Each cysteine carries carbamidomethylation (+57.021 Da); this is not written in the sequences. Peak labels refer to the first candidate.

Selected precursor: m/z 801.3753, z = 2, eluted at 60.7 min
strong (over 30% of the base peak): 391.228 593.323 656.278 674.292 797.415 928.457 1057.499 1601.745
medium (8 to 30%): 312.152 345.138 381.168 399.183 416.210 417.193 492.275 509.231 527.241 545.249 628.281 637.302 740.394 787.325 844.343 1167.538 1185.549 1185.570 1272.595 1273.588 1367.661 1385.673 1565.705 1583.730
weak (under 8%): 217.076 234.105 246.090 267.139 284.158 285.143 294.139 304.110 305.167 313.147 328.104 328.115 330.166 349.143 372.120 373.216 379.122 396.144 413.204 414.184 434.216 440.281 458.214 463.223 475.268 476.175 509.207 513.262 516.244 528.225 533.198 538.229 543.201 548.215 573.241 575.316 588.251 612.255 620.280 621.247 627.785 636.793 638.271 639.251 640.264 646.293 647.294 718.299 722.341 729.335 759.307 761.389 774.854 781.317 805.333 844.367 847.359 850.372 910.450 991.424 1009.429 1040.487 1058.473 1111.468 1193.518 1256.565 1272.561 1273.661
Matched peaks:
m/z 391.23: y3 +PFK
m/z 492.28: y4 +T
m/z 593.32: y5 +T
m/z 740.39: y6 +F
m/z 797.42: y7 +G
m/z 928.46: y8 +M
m/z 1057.50: y9 +E
m/z 1185.57: y10 +Q
m/z 1272.60: y11 +S
m/z 636.79: y11 2+
m/z 1385.67: y12 +I
m/z 330.17: b3 +ESI
m/z 417.19: b4 +S
m/z 545.25: b5 +Q
m/z 674.29: b6 +E
m/z 805.33: b7 +M
m/z 1009.43: b9 +GF
m/z 575.32: y5-H2O
m/z 910.45: y8-H2O
m/z 1040.49: y9-NH3
m/z 1167.54: y10-H2O
m/z 627.79: y11-H2O 2+
m/z 628.28: y11-NH3 2+
m/z 1367.66: y12-H2O
m/z 312.15: b3-H2O
m/z 399.18: b4-H2O
m/z 527.24: b5-H2O
m/z 528.23: b5-NH3
m/z 656.28: b6-H2O
m/z 787.33: b7-H2O
m/z 844.34: b8-H2O
m/z 991.42: b9-H2O
m/z 1193.52: b11-H2O
m/z 1601.75: p
m/z 345.14: internal-SQE
m/z 416.21: internal-SISQ
m/z 476.18: internal-SQEM
m/z 1273.59: y11 iso1
Suggested sequence: ESISQEMGFTTPFK - 99%
Modified residues: none
Calculated monoisotopic mass: 1600.7443 Da
Precursor error: -5.2 ppm
Share of listed intensity explained: 76%
Residues whose order the peaks leave open: E1-S2, P12-K14

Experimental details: The peptides result from digestion with trypsin.